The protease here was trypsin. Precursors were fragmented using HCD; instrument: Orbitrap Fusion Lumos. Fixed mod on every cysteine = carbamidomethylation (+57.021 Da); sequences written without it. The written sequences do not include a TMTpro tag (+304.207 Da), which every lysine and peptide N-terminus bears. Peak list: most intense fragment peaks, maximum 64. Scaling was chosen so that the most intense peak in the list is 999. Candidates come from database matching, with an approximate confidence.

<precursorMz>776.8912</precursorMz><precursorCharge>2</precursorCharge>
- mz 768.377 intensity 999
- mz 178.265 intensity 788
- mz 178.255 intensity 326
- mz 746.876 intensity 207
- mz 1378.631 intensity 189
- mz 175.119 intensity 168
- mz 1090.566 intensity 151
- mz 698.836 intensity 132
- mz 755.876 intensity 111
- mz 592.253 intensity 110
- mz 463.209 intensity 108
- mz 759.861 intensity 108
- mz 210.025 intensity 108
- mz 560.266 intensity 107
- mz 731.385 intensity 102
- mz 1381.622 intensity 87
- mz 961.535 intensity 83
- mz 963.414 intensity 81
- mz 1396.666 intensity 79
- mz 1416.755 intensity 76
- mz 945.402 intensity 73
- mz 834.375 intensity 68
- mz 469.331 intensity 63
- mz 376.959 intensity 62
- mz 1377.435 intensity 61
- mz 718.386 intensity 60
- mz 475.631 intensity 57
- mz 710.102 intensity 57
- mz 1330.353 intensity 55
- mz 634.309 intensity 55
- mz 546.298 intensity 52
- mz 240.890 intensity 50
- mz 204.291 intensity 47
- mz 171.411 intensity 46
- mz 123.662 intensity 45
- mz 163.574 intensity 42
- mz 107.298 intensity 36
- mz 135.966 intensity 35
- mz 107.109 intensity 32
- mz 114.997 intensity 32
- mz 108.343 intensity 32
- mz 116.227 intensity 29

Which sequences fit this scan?
ERELEECQR
Assignment confidence: confident

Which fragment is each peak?
768.377 = p-NH3 2+; 175.119 = y1; 1090.566 = b6; 592.253 = y4; 463.209 = y3; 560.266 = y8 2+; 961.535 = b5; 963.414 = y7; 945.402 = y7-H2O; 834.375 = y6

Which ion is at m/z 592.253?
The ion y4 accounts for m/z 592.253: the last 4 residues (ECQR), charge 1+.